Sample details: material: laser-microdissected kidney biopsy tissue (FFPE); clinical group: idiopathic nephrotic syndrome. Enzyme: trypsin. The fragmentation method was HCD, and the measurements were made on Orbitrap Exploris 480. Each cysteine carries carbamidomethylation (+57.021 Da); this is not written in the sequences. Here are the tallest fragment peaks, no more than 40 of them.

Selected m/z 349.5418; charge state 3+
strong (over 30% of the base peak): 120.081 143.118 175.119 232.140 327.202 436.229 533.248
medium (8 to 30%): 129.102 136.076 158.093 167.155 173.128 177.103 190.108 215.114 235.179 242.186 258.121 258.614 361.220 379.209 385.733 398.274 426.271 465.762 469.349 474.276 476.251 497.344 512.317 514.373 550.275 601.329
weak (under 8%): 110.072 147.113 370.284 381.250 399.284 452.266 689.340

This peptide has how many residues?
It has 10 residues.

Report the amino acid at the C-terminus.
R, that is, arginine.

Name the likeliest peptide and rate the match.
VK[+14.0157]VGVNGFGR
Probability correct: 0.90

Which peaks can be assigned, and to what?
F immonium at 120.081, y1-NH3 at 158.093, y1 at 175.119, y3++ at 190.108, y2-NH3 at 215.114, y2 at 232.140, b2 at 242.186, y3 at 379.209, b4-NH3 at 381.250, b4 at 398.274, y4 at 436.229, y9-NH3++ at 465.762, a5 at 469.349, y9++ at 474.276, b5 at 497.344, y5-NH3 at 533.248, y5 at 550.275, y7-NH3 at 689.340

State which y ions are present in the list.
y1, y2, y3, y4, y5 and y9.

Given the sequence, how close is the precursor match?
The calculated m/z equals 349.5417; accordingly, the error equals +0.3 ppm.

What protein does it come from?
Glyceraldehyde-3-phosphate dehydrogenase (GAPDH, P04406), residues 4 to 13.

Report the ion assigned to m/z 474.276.
At m/z 474.276 the ion is y9++, which denotes the last 9 residues (KVGVNGFGR), charge 2+.